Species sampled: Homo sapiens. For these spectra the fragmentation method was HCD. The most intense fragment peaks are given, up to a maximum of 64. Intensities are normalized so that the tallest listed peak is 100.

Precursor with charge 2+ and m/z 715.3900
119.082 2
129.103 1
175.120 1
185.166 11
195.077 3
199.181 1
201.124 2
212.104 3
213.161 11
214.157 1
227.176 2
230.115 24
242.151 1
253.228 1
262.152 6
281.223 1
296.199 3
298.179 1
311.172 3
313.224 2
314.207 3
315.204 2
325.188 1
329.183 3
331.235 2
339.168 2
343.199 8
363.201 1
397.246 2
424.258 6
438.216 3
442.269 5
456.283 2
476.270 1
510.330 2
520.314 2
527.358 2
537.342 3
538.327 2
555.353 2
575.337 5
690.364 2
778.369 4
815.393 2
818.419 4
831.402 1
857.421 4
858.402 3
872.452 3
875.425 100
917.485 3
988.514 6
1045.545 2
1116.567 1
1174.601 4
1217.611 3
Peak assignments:
  175.12 y1 +R
  262.15 y2 +S
  778.37 y7
  875.43 y8 +P
  438.22 y8^2
  988.51 y9 +I
  1116.57 y10 +Q
  1217.61 y11 +T
  213.16 b2 +LV
  314.21 b3 +T
  442.27 b4 +Q
  555.35 b5 +I
  857.42 y8-18
  858.40 y8-17
  296.20 b3-18
  424.26 b4-18
  537.34 b5-18
  538.33 b5-17
  185.17 a2
  527.36 a5
  201.12 internal VT
  212.10 internal TQ-18
  214.16 internal QI-28
  230.12 internal TQ
  242.15 internal QI
  311.17 internal VTQ-18
  325.19 internal TQI-18
  329.18 internal VTQ
  343.20 internal TQI
Putative peptide: LVTQIPGTQTESR
Match probability: 0.99
Formula: C60H104N18O22; Calculated monoisotopic mass: 1428.7573 Da; Precursor error: +5.7 ppm; Protein: Rho guanine nucleotide exchange factor 35 (ARHGEF35, A5YM69); Location: 428-440; Protein's organism: Homo sapiens; Neutral mass: 1428.765 Da; Residues the ladder does not order: L1-V2, G7-E11
Probably co-isolated: KQEQVQDVMLGR, 2+, precursor 715.88. Ions: y4 476.27, y5 575.34, y6 690.36, y7 818.42, y8 917.49, y9 1045.55